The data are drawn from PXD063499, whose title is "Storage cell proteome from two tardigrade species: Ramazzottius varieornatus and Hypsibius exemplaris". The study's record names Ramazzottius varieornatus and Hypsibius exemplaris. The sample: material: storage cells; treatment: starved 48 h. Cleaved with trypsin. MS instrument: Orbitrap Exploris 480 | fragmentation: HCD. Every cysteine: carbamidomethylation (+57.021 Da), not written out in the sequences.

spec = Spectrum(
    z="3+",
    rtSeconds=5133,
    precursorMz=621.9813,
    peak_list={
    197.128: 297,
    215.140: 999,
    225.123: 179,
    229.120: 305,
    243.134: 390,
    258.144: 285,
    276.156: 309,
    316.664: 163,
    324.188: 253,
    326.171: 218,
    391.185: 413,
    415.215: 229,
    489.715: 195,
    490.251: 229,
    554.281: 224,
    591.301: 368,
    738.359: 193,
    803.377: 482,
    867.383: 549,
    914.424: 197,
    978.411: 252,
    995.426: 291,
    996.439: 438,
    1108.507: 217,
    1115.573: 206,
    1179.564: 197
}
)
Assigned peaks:
y2 +EK 276.156
y3 +D 391.185
y4 +V 490.251
y5 +T 591.301
y7 +EM[Oxidation] 867.383
y8 +Q 995.426
y9 +L 1108.507
y10 +A 1179.564
b2 +EL 243.134
y2-H2O 258.144
y7-CH4SO 803.377
y8-NH3 978.411
y8-NH3^2 489.715
b2-H2O 225.123
b3-H2O 324.188
b5-H2O 554.281
a2 215.140
int VE 229.120
Best match: ELVETLALQEM[Oxidation]TVDEK
Reliability: very high, 99%
Molecular formula: C79H134N18O31S
Error: +2.0 ppm
Observed mass: 1862.922 Da